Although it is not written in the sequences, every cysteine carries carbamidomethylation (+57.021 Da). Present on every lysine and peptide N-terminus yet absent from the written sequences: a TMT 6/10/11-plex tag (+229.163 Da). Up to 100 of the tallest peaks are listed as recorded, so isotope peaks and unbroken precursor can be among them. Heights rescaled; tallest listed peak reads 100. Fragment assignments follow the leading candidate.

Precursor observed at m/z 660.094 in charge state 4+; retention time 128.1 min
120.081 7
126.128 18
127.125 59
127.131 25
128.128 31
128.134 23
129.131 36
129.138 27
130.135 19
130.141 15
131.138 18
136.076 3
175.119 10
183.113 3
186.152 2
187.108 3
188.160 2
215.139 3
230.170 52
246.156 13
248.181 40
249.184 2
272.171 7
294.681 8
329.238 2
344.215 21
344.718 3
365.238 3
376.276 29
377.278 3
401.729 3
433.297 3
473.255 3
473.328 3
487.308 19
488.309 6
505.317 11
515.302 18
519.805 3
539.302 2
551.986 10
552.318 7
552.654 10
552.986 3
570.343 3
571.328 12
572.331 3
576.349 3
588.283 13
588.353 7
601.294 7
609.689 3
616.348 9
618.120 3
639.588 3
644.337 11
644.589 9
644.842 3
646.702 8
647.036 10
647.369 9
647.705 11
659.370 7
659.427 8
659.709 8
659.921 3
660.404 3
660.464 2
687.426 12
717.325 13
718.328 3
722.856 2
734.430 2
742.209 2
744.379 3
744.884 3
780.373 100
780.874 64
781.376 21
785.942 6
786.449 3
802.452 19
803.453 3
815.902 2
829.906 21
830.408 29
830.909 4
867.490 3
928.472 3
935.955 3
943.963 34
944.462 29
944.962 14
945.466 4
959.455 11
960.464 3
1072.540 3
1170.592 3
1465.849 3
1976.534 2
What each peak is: 126.128 tag reporter, 127.125 tag reporter, 127.131 tag reporter, 128.128 tag reporter, 128.134 tag reporter, 129.131 tag reporter, 129.138 tag reporter, 130.135 tag reporter, 130.141 tag reporter, 131.138 tag reporter, 230.170 intact tag, 344.215 b1, 376.276 y1, 377.278 y1 13C, 473.255 b2, 487.308 y2-H2O, 488.309 y2-H2O 13C, 505.317 y2, 588.283 b3, 588.353 y3-CH4SO, 687.426 y4-CH4SO, 717.325 b4, 718.328 b4 13C, 722.856 b10(2+), 780.373 b11(2+), 780.874 b11(2+) 13C, 781.376 b11(2+) 13C2, 802.452 y5-CH4SO, 803.453 y5-CH4SO 13C, 829.906 b12(2+), 830.408 b5, 943.963 b14(2+), 944.462 b14(2+) 13C, 944.962 b14(2+) 13C2, 945.466 b14(2+) 13C3, 959.455 b6, 960.464 b6 13C, 1072.540 b7
Putative IDs:
- NEDELELRESDVIDVM[Oxidation]EK (0.90)
Modifications: oxidation on M16 | Calculated mass: 2636.3257 Da | Backbone bonds with an ion: 13 of 17 | Source protein: Sorbin and SH3 domain-containing protein 2 (SORBS2, O94875) | Residues: 1056-1073 | Neutral mass: 2636.347 Da | Order not shown by the fragments: R8-S10, I13-D14, V15-M16

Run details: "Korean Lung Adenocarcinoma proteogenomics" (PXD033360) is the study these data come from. The material is from Homo sapiens. enzyme=trypsin. The instrument in this experiment was Q Exactive; ions were fragmented by HCD.